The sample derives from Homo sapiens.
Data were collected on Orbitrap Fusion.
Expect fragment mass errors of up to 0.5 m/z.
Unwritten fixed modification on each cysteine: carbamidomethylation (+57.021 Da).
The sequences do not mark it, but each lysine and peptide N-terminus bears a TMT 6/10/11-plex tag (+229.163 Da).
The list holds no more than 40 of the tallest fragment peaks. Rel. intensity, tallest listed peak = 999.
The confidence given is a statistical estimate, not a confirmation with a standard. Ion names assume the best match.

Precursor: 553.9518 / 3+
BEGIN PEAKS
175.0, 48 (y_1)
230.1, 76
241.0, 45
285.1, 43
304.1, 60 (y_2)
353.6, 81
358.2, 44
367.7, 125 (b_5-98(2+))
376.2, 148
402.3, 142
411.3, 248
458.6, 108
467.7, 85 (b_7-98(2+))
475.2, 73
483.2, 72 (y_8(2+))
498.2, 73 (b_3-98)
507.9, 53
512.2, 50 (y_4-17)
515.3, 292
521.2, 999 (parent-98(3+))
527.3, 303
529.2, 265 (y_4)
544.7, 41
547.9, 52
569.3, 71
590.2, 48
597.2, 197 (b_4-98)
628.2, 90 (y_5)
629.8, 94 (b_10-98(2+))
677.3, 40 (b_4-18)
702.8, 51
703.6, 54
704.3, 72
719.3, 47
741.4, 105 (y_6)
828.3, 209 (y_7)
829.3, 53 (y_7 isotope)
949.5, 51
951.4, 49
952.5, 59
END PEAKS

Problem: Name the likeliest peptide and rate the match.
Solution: AQS[Phospho]VHSLVPQER
ID confidence: 0.99

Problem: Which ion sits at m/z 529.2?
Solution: m/z 529.2 = y_4; the last 4 residues (PQER), charge 1+.

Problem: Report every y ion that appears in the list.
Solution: y1, y2, y4, y5, y6, y7 and y8.

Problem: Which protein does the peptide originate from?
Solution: Mitogen-activated protein kinase-binding protein 1 (MAPKBP1, O60336), residues 1196 to 1207.